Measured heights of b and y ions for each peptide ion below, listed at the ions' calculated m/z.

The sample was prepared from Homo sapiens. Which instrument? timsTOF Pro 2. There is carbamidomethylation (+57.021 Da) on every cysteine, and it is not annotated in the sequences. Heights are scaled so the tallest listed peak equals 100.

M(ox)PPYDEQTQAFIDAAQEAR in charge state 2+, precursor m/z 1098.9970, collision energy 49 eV
mz[342.1482] = 82 <b3>
mz[503.2572] = 98 <y4>
mz[505.2115] = 31 <b4>
mz[620.2385] = 62 <b5>
mz[645.3315] = 49 <y6>
mz[749.2811] = 27 <b6>
mz[760.3584] = 73 <y7>
mz[873.4424] = 28 <y8>
mz[978.3873] = 31 <b8>
mz[1020.5109] = 100 <y9>
mz[1091.5480] = 31 <y10>
mz[1106.4459] = 29 <b9>
mz[1320.6543] = 61 <y12>

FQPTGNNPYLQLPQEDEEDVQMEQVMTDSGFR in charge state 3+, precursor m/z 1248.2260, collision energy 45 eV
mz[373.1870] = 58 <b3>
mz[645.2991] = 41 <b6>
mz[682.3155] = 59 <y6>
mz[759.3420] = 62 <b7>
mz[813.3560] = 80 <y7>
mz[912.4244] = 69 <y8>
mz[1040.4829] = 34 <y9>
mz[1132.5422] = 88 <b10>
mz[1185.4967] = 62 <y20++>
mz[1242.0387] = 100 <y21++>
mz[1260.6007] = 40 <b11>
mz[1428.6246] = 25 <y12>
mz[1470.7375] = 24 <b13>

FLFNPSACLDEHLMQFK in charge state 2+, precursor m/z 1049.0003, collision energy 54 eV
mz[261.1598] = 61 <b2>
mz[408.2282] = 55 <b3>
mz[422.2398] = 59 <y3>
mz[522.2711] = 40 <b4>
mz[553.2803] = 47 <y4>
mz[666.3643] = 100 <y5>
mz[932.4658] = 35 <y7>
mz[1047.4928] = 34 <y8>
mz[1050.5077] = 51 <b9>
mz[1160.5769] = 63 <y9>
mz[1165.5347] = 40 <b10>
mz[1320.6075] = 23 <y10>
mz[1478.6766] = 29 <y12>

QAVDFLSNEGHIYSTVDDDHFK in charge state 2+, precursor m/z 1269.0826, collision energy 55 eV
mz[431.2401] = 100 <y3>
mz[546.2671] = 89 <y4>
mz[561.2667] = 81 <b5>
mz[661.2940] = 84 <y5>
mz[776.3210] = 49 <y6>
mz[875.3893] = 97 <y7>
mz[976.4371] = 42 <y8>
mz[1004.4683] = 62 <b9>
mz[1063.4691] = 84 <y9>
mz[1198.5487] = 31 <b11>
mz[1226.5323] = 80 <y10>
mz[1311.6328] = 54 <b12>
mz[1533.6969] = 87 <y13>

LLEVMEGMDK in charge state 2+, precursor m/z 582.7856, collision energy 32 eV
mz[356.2180] = 12 <b3>
mz[450.2017] = 66 <y4>
mz[579.2443] = 42 <y5>
mz[710.2848] = 48 <y6>
mz[809.3532] = 87 <y7>
mz[938.3958] = 100 <y8>
mz[1018.4584] = 58 <b9>
mz[1051.4799] = 40 <y9>

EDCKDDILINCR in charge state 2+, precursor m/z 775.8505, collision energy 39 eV
mz[245.0768] = 83 <b2>
mz[405.1075] = 37 <b3>
mz[449.1925] = 100 <y3>
mz[562.2766] = 63 <y4>
mz[648.2294] = 93 <b5>
mz[675.3607] = 81 <y5>
mz[763.2563] = 34 <b6>
mz[788.4447] = 84 <y6>
mz[876.3404] = 53 <b7>
mz[903.4717] = 74 <y7>
mz[989.4244] = 49 <b8>
mz[1018.4986] = 66 <y8>
mz[1102.5085] = 57 <b9>
mz[1146.5936] = 40 <y9>

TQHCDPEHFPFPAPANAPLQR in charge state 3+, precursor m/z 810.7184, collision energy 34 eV
mz[367.1725] = 37 <b3>
mz[385.2194] = 30 <y7++>
mz[433.7458] = 63 <y8++>
mz[503.1958] = 56 <b8++>
mz[513.3143] = 67 <y4>
mz[517.7907] = 100 <y10++>
mz[527.2031] = 33 <b4>
mz[576.7300] = 91 <b9++>
mz[625.2564] = 47 <b10++>
mz[639.8513] = 77 <y12++>
mz[642.2300] = 54 <b5>
mz[698.3944] = 26 <y6>
mz[698.7906] = 49 <b11++>
mz[713.3855] = 48 <y13++>
mz[747.3170] = 32 <b12++>
mz[769.4315] = 38 <y7>
mz[781.9150] = 22 <y14++>
mz[782.8355] = 60 <b13++>
mz[866.4843] = 13 <y8>
mz[868.3254] = 18 <b7>
mz[894.9626] = 46 <y16++>
mz[937.5214] = 20 <y9>
mz[952.4761] = 49 <y17++>
mz[1005.3843] = 37 <b8>
mz[1034.5741] = 58 <y10>
mz[1152.4528] = 34 <b9>
mz[1181.6426] = 32 <y11>
mz[1278.6953] = 10 <y12>
mz[1396.5739] = 16 <b11>

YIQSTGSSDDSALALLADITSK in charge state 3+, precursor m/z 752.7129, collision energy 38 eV
mz[168.0999] = 6 <y3++>
mz[335.1925] = 82 <y3>
mz[405.2133] = 58 <b3>
mz[448.2766] = 52 <y4>
mz[563.3035] = 51 <y5>
mz[634.3406] = 49 <y6>
mz[650.3144] = 73 <b6>
mz[747.4247] = 64 <y7>
mz[832.4229] = 31 <y17++>
mz[860.5088] = 27 <y8>
mz[931.5459] = 100 <y9>
mz[1044.6299] = 22 <y10>
mz[1115.6670] = 14 <y11>
mz[1212.5015] = 28 <b12>

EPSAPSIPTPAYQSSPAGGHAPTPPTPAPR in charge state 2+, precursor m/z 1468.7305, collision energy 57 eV
mz[343.2088] = 8 <y3>
mz[682.3406] = 100 <b7>
mz[735.4148] = 80 <y7>
mz[836.4625] = 55 <y8>
mz[880.4411] = 69 <b9>
mz[933.5153] = 18 <y9>
mz[1141.6113] = 65 <y11>
mz[1255.6542] = 41 <y13>

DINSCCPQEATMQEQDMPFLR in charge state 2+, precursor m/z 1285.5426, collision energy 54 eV
mz[532.3242] = 53 <y4>
mz[590.2239] = 61 <b5>
mz[663.3647] = 37 <y5>
mz[750.2545] = 100 <b6>
mz[906.4502] = 55 <y7>
mz[1035.4928] = 49 <y8>
mz[1104.4084] = 6 <b9>
mz[1163.5514] = 51 <y9>
mz[1294.5918] = 70 <y10>

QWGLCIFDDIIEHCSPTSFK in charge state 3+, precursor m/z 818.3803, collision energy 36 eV
mz[372.1666] = 54 <b3>
mz[485.2507] = 39 <b4>
mz[579.3137] = 51 <y5>
mz[603.2846] = 88 <y10++>
mz[645.2814] = 59 <b5>
mz[659.8267] = 41 <y11++>
mz[666.3457] = 33 <y6>
mz[774.8536] = 47 <y13++>
mz[826.3763] = 63 <y7>
mz[848.3878] = 81 <y14++>
mz[904.9298] = 37 <y15++>
mz[905.4338] = 100 <b7>
mz[963.4353] = 26 <y8>
mz[984.9451] = 65 <y16++>
mz[986.4400] = 53 <b16++>
mz[1041.4872] = 46 <y17++>
mz[1069.9979] = 72 <y18++>
mz[1092.4779] = 31 <y9>
mz[1205.5619] = 49 <y10>

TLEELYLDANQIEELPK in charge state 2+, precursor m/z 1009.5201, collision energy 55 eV
mz[244.1656] = 100 <y2>
mz[344.1816] = 10 <b3>
mz[473.2242] = 54 <b4>
mz[486.2922] = 35 <y4>
mz[586.3083] = 71 <b5>
mz[615.3348] = 19 <y5>
mz[749.3716] = 41 <b6>
mz[970.5204] = 11 <y8>
mz[1041.5575] = 27 <y9>
mz[1156.5845] = 36 <y10>
mz[1269.6685] = 9 <y11>
mz[1432.7318] = 25 <y12>
mz[1661.7905] = 21 <b14>

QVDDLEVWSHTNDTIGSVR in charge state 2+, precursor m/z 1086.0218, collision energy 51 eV
mz[361.2194] = 43 <y3>
mz[418.2408] = 100 <y4>
mz[458.1881] = 43 <b4>
mz[531.3250] = 63 <y5>
mz[571.2722] = 42 <b5>
mz[632.3726] = 56 <y6>
mz[700.3148] = 97 <b6>
mz[747.3995] = 38 <y7>
mz[799.3832] = 34 <b7>
mz[861.4424] = 59 <y8>
mz[962.4902] = 25 <y9>
mz[1099.5491] = 38 <y10>
mz[1186.5811] = 44 <y11>
mz[1310.6012] = 48 <b11>
mz[1372.6604] = 29 <y12>
mz[1471.7288] = 40 <y13>
mz[1539.6710] = 26 <b13>

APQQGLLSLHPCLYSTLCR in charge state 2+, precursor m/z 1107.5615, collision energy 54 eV
mz[482.2358] = 100 <b5>
mz[595.3198] = 87 <b6>
mz[636.3134] = 65 <y5>
mz[795.4359] = 83 <b8>
mz[908.5200] = 78 <b9>
mz[1045.5789] = 62 <b10>
mz[1169.5442] = 80 <y9>
mz[1506.7192] = 49 <y12>